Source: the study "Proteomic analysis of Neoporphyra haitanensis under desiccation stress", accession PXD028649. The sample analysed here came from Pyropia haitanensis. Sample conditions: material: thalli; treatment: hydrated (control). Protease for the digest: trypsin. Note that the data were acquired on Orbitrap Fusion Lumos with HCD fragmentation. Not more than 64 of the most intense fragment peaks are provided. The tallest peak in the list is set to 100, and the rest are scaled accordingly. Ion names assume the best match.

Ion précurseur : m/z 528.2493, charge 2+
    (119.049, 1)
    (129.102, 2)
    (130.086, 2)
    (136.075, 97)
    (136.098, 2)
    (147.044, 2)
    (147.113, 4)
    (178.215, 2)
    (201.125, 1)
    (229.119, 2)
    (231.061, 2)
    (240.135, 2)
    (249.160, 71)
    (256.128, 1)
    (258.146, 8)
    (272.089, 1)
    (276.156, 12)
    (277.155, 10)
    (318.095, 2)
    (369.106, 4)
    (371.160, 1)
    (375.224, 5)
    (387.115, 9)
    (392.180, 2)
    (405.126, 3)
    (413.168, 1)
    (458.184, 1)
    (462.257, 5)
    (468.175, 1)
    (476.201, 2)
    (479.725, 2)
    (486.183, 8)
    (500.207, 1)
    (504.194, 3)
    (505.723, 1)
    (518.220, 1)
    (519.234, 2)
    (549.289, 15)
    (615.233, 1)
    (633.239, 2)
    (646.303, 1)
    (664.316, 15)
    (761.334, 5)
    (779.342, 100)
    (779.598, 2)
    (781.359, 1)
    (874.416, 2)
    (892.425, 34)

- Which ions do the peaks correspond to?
  y(1) 147.11; y(2) 276.16; y(3) 375.22; y(4) 462.26; y(5) 549.29; y(6) 664.32; y(7) 779.34; y(8) 892.43; b(2) 277.16; b(3) 392.18; y(1)-H2O 129.10; y(1)-NH3 130.09; y(2)-H2O 258.15; y(6)-H2O 646.30; y(7)-H2O 761.33; y(8)-H2O 874.42; a(2) 249.16; internal LD-CO 201.13; internal LD 229.12; internal DD 231.06; internal DDS 318.10; internal DDSS 405.13; imm Y 136.08

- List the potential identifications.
  * YLDDSSVEK (high, 99%)

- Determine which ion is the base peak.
  m/z 779.342 is assigned as y(7), that is, the last 7 residues (DDSSVEK), charge 1+.

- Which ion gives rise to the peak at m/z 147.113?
  m/z 147.113 is labelled y(1), which refers to the last residue (K), charge 1+.

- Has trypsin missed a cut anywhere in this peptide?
  No missed sites.

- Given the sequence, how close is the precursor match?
  The calculated m/z is 528.2482, so the error is +2.1 ppm.